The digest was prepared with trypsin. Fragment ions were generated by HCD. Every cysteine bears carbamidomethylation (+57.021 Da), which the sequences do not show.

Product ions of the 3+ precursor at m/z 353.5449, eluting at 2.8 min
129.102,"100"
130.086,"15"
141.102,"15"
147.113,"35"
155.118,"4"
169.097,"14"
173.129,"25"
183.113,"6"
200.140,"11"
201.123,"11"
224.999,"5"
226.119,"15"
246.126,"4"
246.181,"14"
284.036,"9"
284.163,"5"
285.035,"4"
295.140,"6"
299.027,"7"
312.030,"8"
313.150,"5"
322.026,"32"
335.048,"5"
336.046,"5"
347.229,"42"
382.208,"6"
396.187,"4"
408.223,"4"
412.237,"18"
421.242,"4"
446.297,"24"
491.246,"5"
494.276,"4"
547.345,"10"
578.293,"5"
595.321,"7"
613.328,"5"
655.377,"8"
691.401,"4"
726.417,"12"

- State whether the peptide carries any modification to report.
  No, none to report.

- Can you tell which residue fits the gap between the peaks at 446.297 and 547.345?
  Between the peaks lies a gap of 101.048, matching threonine (T), for which the residue mass is 101.048.

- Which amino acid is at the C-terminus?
  Lysine (K).

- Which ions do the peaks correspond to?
  129.102 = y1-H2O, 130.086 = y1-NH3, 147.113 = y1, 183.113 = b2-NH3, 200.140 = b2, 226.119 = internal PAG, 246.181 = y2, 313.150 = internal PAGS, 347.229 = y3, 408.223 = b5-NH3, 421.242 = y9-H2O++, 446.297 = y4, 494.276 = b6-H2O, 547.345 = y5, 595.321 = b7-H2O, 613.328 = b7, 691.401 = y7

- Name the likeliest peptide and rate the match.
  - AKPAGSTVTVK (confidence 99%)

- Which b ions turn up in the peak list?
  b2 and b7.